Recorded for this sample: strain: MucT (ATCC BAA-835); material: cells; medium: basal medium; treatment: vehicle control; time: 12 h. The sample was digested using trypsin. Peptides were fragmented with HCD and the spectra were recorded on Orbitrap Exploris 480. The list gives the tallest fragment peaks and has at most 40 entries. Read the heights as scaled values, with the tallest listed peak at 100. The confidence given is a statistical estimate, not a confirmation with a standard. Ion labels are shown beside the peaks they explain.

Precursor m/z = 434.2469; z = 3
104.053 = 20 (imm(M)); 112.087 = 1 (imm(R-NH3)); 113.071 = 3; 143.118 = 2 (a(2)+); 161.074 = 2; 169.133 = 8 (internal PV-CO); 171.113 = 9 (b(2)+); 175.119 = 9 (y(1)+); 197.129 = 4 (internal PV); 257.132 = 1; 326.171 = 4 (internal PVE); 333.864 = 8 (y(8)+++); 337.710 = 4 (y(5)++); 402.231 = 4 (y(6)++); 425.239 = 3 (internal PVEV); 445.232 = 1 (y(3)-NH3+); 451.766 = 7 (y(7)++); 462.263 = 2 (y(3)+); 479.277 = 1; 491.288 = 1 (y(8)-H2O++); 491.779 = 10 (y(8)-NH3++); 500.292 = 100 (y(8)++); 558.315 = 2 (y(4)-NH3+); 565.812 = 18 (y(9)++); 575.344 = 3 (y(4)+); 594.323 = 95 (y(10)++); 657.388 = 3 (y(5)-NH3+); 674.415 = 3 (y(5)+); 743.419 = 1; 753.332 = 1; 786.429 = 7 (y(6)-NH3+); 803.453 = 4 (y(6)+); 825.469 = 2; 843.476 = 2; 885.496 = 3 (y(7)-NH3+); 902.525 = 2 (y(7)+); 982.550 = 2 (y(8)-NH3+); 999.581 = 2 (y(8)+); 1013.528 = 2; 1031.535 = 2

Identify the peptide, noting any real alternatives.
IGMPVEVIMRR (firm)